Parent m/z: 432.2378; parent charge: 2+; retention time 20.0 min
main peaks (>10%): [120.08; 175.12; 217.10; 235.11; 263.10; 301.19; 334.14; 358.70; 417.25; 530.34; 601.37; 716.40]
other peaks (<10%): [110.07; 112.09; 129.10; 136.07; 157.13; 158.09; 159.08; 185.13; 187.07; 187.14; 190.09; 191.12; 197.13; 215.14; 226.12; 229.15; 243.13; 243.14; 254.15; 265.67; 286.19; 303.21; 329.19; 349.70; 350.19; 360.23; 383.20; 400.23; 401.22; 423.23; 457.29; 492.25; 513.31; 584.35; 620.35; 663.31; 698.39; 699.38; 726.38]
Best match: FDAINKR
Certainty: 99%
Modified residues: none; Matched intensity: 85%; Cleavages seen: 6 of 6; Precursor neutral mass: 862.461 Da
Peaks accounted for: 112.09 [Imm-R-NH3]; 120.08 [Imm-F]; 157.13 [int(AI-CO)]; 158.09 [y1-NH3]; 159.08 [int(DA-CO)]; 175.12 [y1]; 185.13 [int(AI)]; 187.07 [int(DA)]; 235.11 [a2]; 243.14 [int(NK)]; 263.10 [b2]; 265.67 [y4++]; 286.19 [y2-NH3]; 301.19 [y5++]; 303.21 [y2]; 334.14 [b3]; 349.70 [y6-H2O++]; 350.19 [y6-NH3++]; 358.70 [y6++]; 400.23 [y3-NH3]; 417.25 [y3]; 423.23 [prec-H2O++]; 513.31 [y4-NH3]; 530.34 [y4]; 584.35 [y5-NH3]; 601.37 [y5]; 698.39 [y6-H2O]; 699.38 [y6-NH3]; 716.40 [y6]

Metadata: Taxon: Flavobacterium johnsoniae UW101. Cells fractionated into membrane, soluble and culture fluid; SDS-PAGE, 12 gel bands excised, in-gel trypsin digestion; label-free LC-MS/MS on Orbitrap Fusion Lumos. Enzymatic digestion was performed using trypsin. Acquisition was done on Orbitrap Fusion Lumos.